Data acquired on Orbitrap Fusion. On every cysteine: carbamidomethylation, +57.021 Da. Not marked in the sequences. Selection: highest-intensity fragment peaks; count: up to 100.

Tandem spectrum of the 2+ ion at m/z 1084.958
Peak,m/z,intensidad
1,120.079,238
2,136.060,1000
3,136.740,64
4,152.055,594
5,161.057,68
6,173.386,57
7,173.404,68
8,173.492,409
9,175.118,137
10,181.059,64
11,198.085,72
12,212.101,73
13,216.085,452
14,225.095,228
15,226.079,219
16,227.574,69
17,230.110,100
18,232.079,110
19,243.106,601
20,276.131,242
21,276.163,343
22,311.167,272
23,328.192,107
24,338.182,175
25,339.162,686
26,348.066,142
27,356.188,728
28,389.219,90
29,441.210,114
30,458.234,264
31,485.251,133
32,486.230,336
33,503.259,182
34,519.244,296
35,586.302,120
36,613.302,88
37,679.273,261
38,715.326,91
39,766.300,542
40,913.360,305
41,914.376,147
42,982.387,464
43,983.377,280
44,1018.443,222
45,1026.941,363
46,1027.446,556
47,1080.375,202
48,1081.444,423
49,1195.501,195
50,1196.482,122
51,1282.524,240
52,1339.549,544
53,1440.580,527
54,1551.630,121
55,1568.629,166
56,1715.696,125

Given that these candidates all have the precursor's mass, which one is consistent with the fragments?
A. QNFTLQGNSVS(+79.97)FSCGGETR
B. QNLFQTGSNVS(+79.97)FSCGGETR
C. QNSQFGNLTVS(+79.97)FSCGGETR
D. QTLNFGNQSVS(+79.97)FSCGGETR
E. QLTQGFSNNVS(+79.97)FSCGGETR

B, that is, QNLFQTGSNVS(+79.97)FSCGGETR. Compare the matched b and y ions: 8 for A, 10 for B, 8 for C, 8 for D and 7 for E.

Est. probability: 99%
Assigned peaks: 120.079 = imm(F); 175.118 = y1; 212.101 = int. QT-H2O; 225.095 = b2-H2O; 226.079 = b2-NH3; 230.110 = int. QT; 243.106 = b2; 276.131 = int. FQ; 276.163 = y2; 328.192 = a3; 338.182 = b3-H2O; 339.162 = b3-NH3; 356.188 = b3; 389.219 = int. LFQ; 485.251 = b4-H2O; 486.230 = b4-NH3; 503.259 = b4; 519.244 = y5; 613.302 = b5-H2O; 679.273 = y6; 715.326 = b6-NH3; 766.300 = y7; 913.360 = y8; 914.376 = y8 isotope; 982.387 = y9-H3PO4; 983.377 = y9-H3PO4 isotope; 1080.375 = y9; 1081.444 = y10-H3PO4; 1195.501 = y11-H3PO4; 1282.524 = y12-H3PO4; 1339.549 = y13-H3PO4; 1440.580 = y14-H3PO4; 1568.629 = y15-H3PO4; 1715.696 = y16-H3PO4